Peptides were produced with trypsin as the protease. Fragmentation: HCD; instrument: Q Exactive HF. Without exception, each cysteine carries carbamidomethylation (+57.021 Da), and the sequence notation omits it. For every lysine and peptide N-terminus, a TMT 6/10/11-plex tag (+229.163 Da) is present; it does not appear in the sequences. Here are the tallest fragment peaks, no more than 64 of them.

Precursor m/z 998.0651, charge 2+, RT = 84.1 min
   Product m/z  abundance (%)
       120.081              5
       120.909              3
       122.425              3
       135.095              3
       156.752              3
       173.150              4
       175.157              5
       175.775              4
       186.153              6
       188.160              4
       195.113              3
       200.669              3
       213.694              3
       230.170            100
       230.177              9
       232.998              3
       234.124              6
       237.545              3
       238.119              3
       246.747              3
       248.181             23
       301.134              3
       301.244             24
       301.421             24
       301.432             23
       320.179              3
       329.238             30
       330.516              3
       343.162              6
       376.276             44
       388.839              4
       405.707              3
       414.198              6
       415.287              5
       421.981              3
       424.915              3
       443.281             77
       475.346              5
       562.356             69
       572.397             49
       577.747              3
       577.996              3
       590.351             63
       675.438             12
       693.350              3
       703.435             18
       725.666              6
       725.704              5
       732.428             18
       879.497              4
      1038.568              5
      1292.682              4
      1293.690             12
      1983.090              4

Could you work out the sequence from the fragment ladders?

Precursor at m/z 998.0651 and 2+, hence neutral mass 1994.116 Da.

The y series goes from the C-terminus, and its starting value is water plus a proton (19.018):
y1 376.276: +357.258 = K(+229.16)
y2 475.346: +99.070 = V
y3 572.397: +97.051 = P
y4 732.428: +160.031 = C(+57.02)
y5 879.497: +147.069 = F
y? 1292.682: +413.185 = an unassigned stretch
The gap from the last y ion to the whole peptide (MH+) is 702.44, which corresponds to an unassigned stretch

Start at 1.007 (a proton) and follow the b series from the N-terminus:
b1 329.238: +328.231 = V with the terminal +229.16
b2 443.281: +114.043 = N
b3 590.351: +147.070 = F
b4 703.435: +113.084 = L/I

These singly charged ions give only part of the sequence: VNFL{413.185}FCPVK. I and L are not distinguished.

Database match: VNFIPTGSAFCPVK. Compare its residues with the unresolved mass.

413.185 = PTGSA (calculated 413.191)
Calculated mass 1994.106 Da; observed 1994.116 Da.

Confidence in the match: 99%
Fragment ions: 120.081 is immonium F; 230.170 is intact tag; 301.244 is a(1); 329.238 is b(1); 343.162 is internal PTGS; 376.276 is y(1); 414.198 is internal PTGSA; 415.287 is a(2); 443.281 is b(2); 475.346 is y(2); 562.356 is a(3); 572.397 is y(3); 590.351 is b(3); 675.438 is a(4); 703.435 is b(4); 732.428 is y(4); 879.497 is y(5); 1292.682 is y(10)